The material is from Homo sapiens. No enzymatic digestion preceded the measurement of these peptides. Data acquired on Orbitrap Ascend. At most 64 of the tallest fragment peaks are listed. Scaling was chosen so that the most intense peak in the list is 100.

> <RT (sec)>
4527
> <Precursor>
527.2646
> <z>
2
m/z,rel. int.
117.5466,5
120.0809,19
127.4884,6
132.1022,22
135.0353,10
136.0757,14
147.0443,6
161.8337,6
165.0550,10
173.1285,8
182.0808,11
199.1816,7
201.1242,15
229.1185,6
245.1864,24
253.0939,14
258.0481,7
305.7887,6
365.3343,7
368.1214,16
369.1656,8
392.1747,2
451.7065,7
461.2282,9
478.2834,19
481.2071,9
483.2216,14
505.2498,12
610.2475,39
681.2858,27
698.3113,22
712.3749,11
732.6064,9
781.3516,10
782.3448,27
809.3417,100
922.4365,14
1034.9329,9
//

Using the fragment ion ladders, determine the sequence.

The precursor has m/z 527.2646 and charge 2+, which gives a neutral mass of 1052.515 Da.

Take a proton (1.007) as the start and read the b series from the N-terminus:
b2 253.0939: +252.0866 = possibly D + H
b3 368.1214: +115.0275 = D
b4 481.2071: +113.0857 = L/I
b5 610.2475: +129.0404 = E
b6 681.2858: +71.0383 = A
b7 809.3417: +128.0559 = Q
b8 922.4365: +113.0948 = L/I
Step from the final b ion to the whole peptide (MH+ - H2O): 113.07 = L/I

That gives [252.0866 Da]DLEAQLL; these steps do not settle the rest. Each L may be isoleucine.

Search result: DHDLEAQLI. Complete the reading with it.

252.0866 Da is DH, whose residues add up to 252.086.
Whole peptide: calculated 1052.514 Da, measured 1052.515.

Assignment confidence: 0.98
Ions assigned: 132.10 is y(1) +I, 245.19 is y(2) +L, 253.09 is b(2) +DH, 368.12 is b(3) +D, 481.21 is b(4) +L, 610.25 is b(5) +E, 681.29 is b(6) +A, 809.34 is b(7) +Q, 922.44 is b(8) +L, 781.35 is a(7), 201.12 is int. DL-CO, 229.12 is int. DL